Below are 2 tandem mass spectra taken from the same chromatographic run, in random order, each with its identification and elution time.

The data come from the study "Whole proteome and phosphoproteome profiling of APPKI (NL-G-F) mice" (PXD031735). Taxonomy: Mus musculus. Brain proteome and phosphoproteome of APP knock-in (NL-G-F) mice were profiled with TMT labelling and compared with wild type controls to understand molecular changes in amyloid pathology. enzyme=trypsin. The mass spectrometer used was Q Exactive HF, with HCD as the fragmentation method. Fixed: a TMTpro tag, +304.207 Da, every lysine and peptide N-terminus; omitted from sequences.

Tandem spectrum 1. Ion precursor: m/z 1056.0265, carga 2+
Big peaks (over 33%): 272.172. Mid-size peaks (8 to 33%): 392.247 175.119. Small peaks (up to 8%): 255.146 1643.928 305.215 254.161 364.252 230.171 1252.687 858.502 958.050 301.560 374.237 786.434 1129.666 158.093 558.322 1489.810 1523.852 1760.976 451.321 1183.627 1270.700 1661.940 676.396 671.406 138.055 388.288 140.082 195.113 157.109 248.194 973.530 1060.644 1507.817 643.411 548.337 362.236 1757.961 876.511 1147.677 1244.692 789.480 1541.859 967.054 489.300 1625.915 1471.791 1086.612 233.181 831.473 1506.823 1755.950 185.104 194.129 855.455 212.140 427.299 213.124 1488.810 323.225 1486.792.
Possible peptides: {"SPS(+79.97)IDS(+79.97)IQKDPR": "fairly high, 85%", "S(+79.97)PSIDS(+79.97)IQKDPR": "very low, 15%"}
Same sequence; the site is what is uncertain.
Interpreted peaks (best match):
mz,ion
272.17,y2
392.25,b1
175.12,y1
255.15,y2-NH3
305.22,whole tag
254.16,y2-H2O
364.25,a1
786.43,b5-H3PO4
1129.67,y7-H3PO4
158.09,y1-NH3
558.32,b3-H3PO4
676.40,internal QKD
671.41,b4-H3PO4
157.11,y1-H2O
1060.64,y6
548.34,internal KD
1244.69,y8-H3PO4
789.48,internal IQKD
489.30,b2
Retention time: 56.1 min

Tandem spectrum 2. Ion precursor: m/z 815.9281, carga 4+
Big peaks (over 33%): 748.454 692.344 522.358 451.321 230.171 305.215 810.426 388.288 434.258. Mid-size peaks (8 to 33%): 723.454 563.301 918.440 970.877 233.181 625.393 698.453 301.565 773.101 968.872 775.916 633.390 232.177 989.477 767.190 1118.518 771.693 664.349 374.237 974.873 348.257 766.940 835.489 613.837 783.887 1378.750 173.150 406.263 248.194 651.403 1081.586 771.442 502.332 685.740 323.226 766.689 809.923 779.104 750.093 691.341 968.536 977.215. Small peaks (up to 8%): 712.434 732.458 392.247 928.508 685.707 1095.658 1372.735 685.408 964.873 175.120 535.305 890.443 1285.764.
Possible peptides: {"EEEPEAEKS(+79.97)PVKS(+79.97)PEAK": "high, 99%"}
Interpreted peaks:
mz,ion
748.45,y4
692.34,b3
522.36,y2
451.32,y1
305.22,whole tag
810.43,b9-H3PO4++
434.26,b1
723.45,y8-H3PO4++
563.30,b2
918.44,b5
625.39,y6-H3PO4++
775.92,b8++
633.39,y3-H2O
989.48,b6
1118.52,b7
664.35,a3
406.26,a1
651.40,y3
535.31,a2
890.44,a5
Retention time: 49.3 min